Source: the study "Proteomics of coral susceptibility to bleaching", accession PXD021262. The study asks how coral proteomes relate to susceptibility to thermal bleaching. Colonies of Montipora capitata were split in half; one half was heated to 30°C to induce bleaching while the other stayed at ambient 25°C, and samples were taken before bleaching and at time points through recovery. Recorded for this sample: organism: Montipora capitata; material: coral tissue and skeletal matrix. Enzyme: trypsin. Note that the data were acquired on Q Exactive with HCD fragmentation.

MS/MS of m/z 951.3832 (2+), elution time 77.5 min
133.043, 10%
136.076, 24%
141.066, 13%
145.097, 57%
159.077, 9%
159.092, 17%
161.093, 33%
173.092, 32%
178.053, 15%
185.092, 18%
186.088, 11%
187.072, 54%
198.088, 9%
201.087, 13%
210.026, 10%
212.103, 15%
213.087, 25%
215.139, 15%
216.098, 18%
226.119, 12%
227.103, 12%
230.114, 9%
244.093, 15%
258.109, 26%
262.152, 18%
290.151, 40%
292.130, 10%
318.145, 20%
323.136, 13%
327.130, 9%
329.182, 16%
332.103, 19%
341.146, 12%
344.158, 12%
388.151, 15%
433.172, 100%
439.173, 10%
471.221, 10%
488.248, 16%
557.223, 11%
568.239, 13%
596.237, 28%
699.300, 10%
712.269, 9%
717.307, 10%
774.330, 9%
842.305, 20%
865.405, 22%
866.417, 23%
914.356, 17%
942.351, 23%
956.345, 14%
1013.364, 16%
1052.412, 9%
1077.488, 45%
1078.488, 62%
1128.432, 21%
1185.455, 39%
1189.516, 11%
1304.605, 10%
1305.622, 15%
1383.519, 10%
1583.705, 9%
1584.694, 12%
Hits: {"TANGC[+57.0215]WDHWGPSGEGEAA": "strong, 90%"}
Formula: C80H108N24O29S | Error: +4.4 ppm | Share of listed intensity explained: 30% | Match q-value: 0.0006 | Precursor neutral mass: 1900.752 Da
Fragment ions:
- imm. C(cam), 133.043
- a2, 145.097
- imm. W, 159.092
- y2, 161.093
- b2, 173.092
- internal GEG, 244.093
- internal GEA, 258.109
- b4-17, 327.130
- internal NGC[+57.0215], 332.103
- b4, 344.158
- internal WDH, 439.173
- internal PSGEGE, 557.223
- y8-18, 699.300
- y8, 717.307
- y9, 774.330
- a8, 914.356
- b8, 942.351
- b9, 1128.432
- b10, 1185.455